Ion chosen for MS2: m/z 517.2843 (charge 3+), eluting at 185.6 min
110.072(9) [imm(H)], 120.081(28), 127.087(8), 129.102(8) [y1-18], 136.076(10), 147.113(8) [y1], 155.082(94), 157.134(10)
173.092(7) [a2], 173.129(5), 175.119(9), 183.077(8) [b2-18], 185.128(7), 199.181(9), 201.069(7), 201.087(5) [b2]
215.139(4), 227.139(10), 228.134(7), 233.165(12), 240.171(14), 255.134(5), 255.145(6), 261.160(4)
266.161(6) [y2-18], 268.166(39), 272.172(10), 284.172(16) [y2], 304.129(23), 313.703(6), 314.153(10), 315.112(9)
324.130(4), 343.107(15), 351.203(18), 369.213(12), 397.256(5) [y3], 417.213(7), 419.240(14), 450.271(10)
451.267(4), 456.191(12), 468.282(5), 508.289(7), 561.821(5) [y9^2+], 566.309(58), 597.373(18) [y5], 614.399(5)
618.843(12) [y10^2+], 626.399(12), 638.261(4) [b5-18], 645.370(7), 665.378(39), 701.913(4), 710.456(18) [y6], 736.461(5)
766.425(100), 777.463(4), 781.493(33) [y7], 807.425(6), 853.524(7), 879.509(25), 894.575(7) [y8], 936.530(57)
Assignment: EAINC(+125.05)IALSLIHK
Certainty: secure, 99%
Other possibilities: none found
Molecular formula: C69H116N18O20S; Calculated mass: 1548.8334 Da; Precursor mass error: -1.5 ppm; Intensity explained: 18%; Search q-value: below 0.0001; Neutral mass: 1548.831 Da; Residues the ladder does not order: E1-A2, S9-L10

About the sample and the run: The sample was taken from Drosophila melanogaster. Sample conditions: strain: S2R+; material: cells; genotype: control knockdown (lacZ dsRNA). Digest: trypsin. Mass spectrometer: Q Exactive Plus. Fragmentation method: HCD.